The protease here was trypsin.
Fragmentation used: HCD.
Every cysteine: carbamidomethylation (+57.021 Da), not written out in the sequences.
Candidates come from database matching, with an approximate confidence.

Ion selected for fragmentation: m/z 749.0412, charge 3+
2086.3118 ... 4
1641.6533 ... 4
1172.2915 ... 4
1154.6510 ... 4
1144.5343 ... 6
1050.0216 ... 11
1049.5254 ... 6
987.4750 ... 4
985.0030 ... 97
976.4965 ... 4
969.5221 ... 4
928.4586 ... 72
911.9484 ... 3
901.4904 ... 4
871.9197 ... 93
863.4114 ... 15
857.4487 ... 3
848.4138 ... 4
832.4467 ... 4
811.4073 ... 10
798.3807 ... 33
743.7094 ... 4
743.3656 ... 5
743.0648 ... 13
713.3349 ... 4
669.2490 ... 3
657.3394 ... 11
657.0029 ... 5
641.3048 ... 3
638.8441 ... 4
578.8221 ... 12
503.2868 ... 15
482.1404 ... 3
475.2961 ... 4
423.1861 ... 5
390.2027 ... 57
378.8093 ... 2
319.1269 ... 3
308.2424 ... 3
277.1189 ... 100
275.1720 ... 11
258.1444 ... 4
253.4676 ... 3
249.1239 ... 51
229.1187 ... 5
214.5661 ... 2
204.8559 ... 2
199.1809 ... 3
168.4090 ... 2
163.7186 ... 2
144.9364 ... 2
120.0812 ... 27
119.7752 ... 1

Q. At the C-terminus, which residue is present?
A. It is lysine (K).

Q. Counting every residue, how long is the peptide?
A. 19 amino acid residues.

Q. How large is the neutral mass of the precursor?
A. First m/z − 1.00728, then × 3: 2244.102 Da.

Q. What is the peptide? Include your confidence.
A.
#1 FELIFSNLHFADNGHLDQK (99%)

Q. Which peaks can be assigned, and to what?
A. 275.1720 -> y2 | 811.4073 -> y7 | 1144.5343 -> y10 | 641.3048 -> y11 2+ | 798.3807 -> y14 2+ | 985.0030 -> y17 2+ | 657.0029 -> y17 3+ | 1049.5254 -> y18 2+ | 277.1189 -> b2 | 390.2027 -> b3 | 503.2868 -> b4 | 871.9197 -> b15 2+ | 928.4586 -> b16 2+ | 258.1444 -> y2-NH3 | 976.4965 -> y17-NH3 2+ | 863.4114 -> b15-NH3 2+ | 249.1239 -> a2 | 475.2961 -> a4 | 743.3656 -> p-NH3 3+ | 229.1187 -> LD internal | 120.0812 -> imm. F | 657.3394 -> y17 3+ 13C | 1050.0216 -> y18 2+ 13C